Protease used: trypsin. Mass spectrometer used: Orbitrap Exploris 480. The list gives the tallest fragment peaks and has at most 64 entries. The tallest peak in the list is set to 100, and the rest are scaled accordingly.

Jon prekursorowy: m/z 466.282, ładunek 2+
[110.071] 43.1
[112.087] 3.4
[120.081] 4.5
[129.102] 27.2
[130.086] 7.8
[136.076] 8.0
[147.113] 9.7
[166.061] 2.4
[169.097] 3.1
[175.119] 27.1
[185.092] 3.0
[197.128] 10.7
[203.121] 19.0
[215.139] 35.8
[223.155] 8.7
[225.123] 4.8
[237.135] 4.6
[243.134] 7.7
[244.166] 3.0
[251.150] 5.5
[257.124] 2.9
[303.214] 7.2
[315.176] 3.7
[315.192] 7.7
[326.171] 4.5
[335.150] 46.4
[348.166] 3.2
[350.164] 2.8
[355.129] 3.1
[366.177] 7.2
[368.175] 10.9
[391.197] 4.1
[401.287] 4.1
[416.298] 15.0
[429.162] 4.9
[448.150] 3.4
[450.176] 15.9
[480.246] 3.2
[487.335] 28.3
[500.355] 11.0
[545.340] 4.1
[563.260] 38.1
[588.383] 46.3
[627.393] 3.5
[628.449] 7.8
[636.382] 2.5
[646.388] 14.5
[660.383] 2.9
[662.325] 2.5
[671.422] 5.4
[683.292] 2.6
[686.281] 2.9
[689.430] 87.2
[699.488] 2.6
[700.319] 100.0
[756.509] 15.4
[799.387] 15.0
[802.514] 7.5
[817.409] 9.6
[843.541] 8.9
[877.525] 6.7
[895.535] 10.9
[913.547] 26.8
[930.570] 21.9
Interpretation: ELTTAIKR (prob. 99%)
Modified residues: none | Chemical formula: C40H74N12O13 | Calculated monoisotopic mass: 930.5498 Da | Backbone bonds with an ion: 7 of 7 | Measured neutral mass: 930.549 Da | Order not fixed by the main ion series: none
Annotated peaks:
689.430  y6
588.383  y5
215.139  a2
487.335  y4
175.119  y1
416.298  y3
243.134  b2
802.514  y7
303.214  y2
671.422  y6-H2O
225.123  b2-H2O
326.171  b3-H2O
112.087  imm R-NH3
Apparently also in the isolation window: MVHIDC(cam)R/2 at m/z 465.72, with y2 335.150, b3 368.175, y3 450.176, y4 563.260, y5 700.319, y6 799.387